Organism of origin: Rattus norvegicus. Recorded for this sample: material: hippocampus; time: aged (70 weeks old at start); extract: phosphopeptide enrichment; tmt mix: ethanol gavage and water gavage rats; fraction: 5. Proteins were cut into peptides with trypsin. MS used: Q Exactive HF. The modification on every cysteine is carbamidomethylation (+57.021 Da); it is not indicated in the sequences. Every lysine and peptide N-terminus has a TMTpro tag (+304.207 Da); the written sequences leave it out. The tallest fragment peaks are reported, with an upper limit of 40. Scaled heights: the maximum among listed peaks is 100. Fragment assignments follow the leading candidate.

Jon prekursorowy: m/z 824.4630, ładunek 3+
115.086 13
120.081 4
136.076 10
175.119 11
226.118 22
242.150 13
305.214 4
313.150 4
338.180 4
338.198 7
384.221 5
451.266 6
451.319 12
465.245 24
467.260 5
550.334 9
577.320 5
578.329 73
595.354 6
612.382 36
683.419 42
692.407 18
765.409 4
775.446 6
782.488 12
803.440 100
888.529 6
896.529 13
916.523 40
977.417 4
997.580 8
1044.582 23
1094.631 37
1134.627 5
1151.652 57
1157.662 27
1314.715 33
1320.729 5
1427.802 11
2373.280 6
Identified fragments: {"y1 +R": 175.119, "y5": 612.382, "y6 +A": 683.419, "y7 +V": 782.488, "y8 +N": 896.529, "y9 +T": 997.580, "y10 +P": 1094.631, "y11 +G": 1151.652, "y12 +Y": 1314.715, "y13 +L": 1427.802, "b1 +C": 465.245, "b2 +L": 578.329, "b4 +PQ": 803.440, "b5 +I": 916.523, "b6 +Q": 1044.582, "b7 +L": 1157.662, "b8 +Y": 1320.729, "y5-NH3": 595.354, "y11-NH3": 1134.627, "a2": 550.334, "a4": 775.446, "a5": 888.529, "internal PQ": 226.118, "internal QI": 242.150, "internal PTN": 313.150, "internal PQIQ": 467.260, "immonium Y": 136.076, "whole tag": 305.214}
Ranked matches: {"CLPQIQLYGPTNVAPIINR": "99%"}
Modified residues: only the fixed ones
Formula: C105[13C]7H184N28[15N]2O30S
Monoisotopic mass: 2470.3691 Da
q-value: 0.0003
Measured neutral mass: 2470.367 Da
Residues the ladder does not order: P3-Q4, P15-N18